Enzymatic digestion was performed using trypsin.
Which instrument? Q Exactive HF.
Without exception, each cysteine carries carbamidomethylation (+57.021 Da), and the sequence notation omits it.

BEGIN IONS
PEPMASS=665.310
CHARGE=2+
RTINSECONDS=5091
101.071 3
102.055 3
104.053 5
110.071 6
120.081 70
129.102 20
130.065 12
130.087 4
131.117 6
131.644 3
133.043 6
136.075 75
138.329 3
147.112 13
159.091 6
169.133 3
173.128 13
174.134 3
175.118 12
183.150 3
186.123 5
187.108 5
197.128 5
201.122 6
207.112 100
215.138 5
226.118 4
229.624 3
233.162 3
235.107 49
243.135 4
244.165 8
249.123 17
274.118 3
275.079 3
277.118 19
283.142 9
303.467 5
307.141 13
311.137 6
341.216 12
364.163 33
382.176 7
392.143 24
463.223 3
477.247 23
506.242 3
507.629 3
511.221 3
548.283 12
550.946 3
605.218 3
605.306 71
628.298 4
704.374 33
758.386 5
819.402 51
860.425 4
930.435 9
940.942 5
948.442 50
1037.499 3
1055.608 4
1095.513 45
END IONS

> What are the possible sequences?
AYFEDVGALGCK (99%)

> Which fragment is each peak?
a2 207.112 | imm. Y 136.075 | y6 605.306 | imm. F 120.081 | y8 819.402 | y9 948.442 | b2 235.107 | y10 1095.513 | y3 364.163 | y7 704.374 | internal FED 392.143 | y4 477.247 | y1-H2O 129.102 | internal FE 277.118 | internal FE-CO 249.123 | y1 147.112 | y2 307.141 | internal VGAL 341.216 | y5 548.283 | internal YF-CO 283.142 | y9-H2O 930.435 | b3 382.176 | imm. C(cam) 133.043 | internal YF 311.137 | y1-NH3 130.087 | imm. E 102.055 | b4 511.221

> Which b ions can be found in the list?
b2, b3 and b4.

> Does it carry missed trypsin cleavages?
Count: 0.

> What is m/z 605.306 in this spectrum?
It is y6 at m/z 605.306: the last 6 residues (GALGCK), charge 1+.

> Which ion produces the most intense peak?
At m/z 207.112: a2, corresponding to the first 2 residues (AY), charge 1+, minus CO.